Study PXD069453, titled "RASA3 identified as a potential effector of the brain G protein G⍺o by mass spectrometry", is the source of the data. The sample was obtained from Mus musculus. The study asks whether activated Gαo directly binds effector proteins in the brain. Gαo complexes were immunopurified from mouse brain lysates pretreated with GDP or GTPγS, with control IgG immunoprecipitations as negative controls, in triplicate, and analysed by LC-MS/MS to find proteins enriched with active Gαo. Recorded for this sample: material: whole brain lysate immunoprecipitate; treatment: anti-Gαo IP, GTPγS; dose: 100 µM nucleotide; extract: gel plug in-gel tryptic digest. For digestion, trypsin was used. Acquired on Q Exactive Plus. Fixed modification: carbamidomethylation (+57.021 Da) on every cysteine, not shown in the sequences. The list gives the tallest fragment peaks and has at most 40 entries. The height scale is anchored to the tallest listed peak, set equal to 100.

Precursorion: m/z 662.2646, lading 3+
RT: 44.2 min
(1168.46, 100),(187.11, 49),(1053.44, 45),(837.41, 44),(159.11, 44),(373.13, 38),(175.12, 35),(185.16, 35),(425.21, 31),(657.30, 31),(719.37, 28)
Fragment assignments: 159.11 a(2), 175.12 y(1), 187.11 b(2), 373.13 internal DEQ, 425.21 y(3), 657.30 y(5), 1053.44 y(9), 1168.46 y(10)
ID: VSEDEQEDSGHDTMSYR
Confidence: fairly high, 90%
Runners-up: none close
Modifications: none | Elemental formula: C78H117N23O36S | Mass error: -1.6 ppm | Explained intensity: 78% | Bond coverage: 6 of 16 | From protein: Phosphatidylinositol 3,4,5-trisphosphate-dependent Rac exchanger 1 protein (Prex1, Q69ZK0) | Residues whose order the peaks leave open: V1-S2, E3-E7, S9-D12, T13-M14, S15-Y16